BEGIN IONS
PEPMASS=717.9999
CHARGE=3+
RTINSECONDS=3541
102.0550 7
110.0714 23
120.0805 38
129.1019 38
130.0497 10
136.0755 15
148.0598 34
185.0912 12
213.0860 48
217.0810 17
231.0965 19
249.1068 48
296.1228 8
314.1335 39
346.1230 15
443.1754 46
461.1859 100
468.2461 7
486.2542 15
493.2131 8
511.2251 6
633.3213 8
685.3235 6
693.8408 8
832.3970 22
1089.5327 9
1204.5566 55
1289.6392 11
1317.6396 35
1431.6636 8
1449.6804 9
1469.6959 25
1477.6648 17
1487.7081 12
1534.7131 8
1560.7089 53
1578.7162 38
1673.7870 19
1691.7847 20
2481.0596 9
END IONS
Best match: DEKLFTFHADIC[Carbamidomethyl]TLPDTE [firm, 99%]
Protein match: Albumin (ALB, P02769)
Residues: 526-543
Protein's organism: Bos taurus
Residues whose order the peaks leave open: D1-L4, T6-A9, P15-D16
Ion assignments: {"148.0598": "y1", "249.1068": "y2", "461.1859": "y4", "486.2542": "b4", "633.3213": "b5", "1089.5327": "b9", "1204.5566": "b10", "1317.6396": "b11", "1477.6648": "b12", "1578.7162": "b13", "130.0497": "y1-H2O", "231.0965": "y2-H2O", "346.1230": "y3-H2O", "443.1754": "y4-H2O", "468.2461": "b4-H2O", "1560.7089": "b13-H2O", "1673.7870": "b14-H2O", "217.0810": "a2", "1289.6392": "a11", "1449.6804": "a12", "185.0912": "internal PD-CO", "213.0860": "internal PD", "296.1228": "internal PDT-H2O", "314.1335": "internal PDT", "102.0550": "immonium E", "110.0714": "immonium H", "120.0805": "immonium F"}

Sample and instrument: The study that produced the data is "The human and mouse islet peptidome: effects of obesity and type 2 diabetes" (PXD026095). Species listed for the study: Homo sapiens and Mus musculus. The samples were not digested with a protease. The instrument was Q Exactive.